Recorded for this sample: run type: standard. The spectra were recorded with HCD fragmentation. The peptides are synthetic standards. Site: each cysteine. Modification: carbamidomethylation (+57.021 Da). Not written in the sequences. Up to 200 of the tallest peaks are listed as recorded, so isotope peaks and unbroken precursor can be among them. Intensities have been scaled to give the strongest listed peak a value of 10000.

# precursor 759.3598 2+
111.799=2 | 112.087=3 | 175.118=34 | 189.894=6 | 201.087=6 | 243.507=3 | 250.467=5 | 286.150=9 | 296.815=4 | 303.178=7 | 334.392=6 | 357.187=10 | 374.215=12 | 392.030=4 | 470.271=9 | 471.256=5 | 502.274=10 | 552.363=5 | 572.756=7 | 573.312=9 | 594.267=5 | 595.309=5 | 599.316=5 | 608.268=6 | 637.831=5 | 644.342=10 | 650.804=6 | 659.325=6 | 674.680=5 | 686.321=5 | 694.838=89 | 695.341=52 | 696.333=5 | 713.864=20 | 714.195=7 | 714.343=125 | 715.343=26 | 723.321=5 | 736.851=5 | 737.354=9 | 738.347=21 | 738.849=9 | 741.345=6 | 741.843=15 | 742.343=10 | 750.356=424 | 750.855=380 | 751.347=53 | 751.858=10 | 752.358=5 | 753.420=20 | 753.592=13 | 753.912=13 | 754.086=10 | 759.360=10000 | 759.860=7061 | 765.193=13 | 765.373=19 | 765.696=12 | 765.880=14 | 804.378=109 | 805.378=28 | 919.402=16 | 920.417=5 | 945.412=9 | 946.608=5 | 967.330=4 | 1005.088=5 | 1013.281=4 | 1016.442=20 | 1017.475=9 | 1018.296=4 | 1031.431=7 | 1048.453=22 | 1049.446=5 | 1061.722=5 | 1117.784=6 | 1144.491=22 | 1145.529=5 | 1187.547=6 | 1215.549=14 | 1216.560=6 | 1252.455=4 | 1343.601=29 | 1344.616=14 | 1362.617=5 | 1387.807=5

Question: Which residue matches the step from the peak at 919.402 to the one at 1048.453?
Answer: The distance between the peaks is 129.051, which fits the residue mass of glutamate (E), 129.043.

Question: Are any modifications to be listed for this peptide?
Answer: None to report.

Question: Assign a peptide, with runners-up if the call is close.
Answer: EALREDCAAQAQR (prob. 0.99)

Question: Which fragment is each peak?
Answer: {"112.087": "imm R-NH3", "175.118": "y1", "201.087": "b2", "286.150": "y2-NH3", "303.178": "y2", "357.187": "y3-NH3", "374.215": "y3", "470.271": "b4", "502.274": "y4", "572.756": "b10^2+", "573.312": "y5", "594.267": "y10-NH3^2+", "599.316": "b5", "608.268": "b11^2+", "644.342": "y6", "650.804": "y11-NH3^2+", "659.325": "y11^2+", "686.321": "y12-NH3^2+", "694.838": "y12^2+", "695.341": "y12^2+ M+1", "696.333": "b6-H2O", "714.343": "b6", "715.343": "b6 M+1", "750.356": "precursor-H2O^2+", "750.855": "precursor-H2O^2+ M+1", "759.360": "precursor^2+", "759.860": "precursor^2+ M+1", "804.378": "y7", "805.378": "y7 M+1", "919.402": "y8", "945.412": "b8", "1016.442": "b9", "1031.431": "y9-NH3", "1048.453": "y9", "1144.491": "b10", "1187.547": "a11", "1215.549": "b11", "1216.560": "b11 M+1", "1343.601": "b12", "1344.616": "b12 M+1"}

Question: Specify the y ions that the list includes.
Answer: y1, y2, y3, y4, y5, y6, y7, y8, y9, y11 and y12.

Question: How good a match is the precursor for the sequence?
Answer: Against the calculated m/z of 759.3599, the error is -0.1 ppm.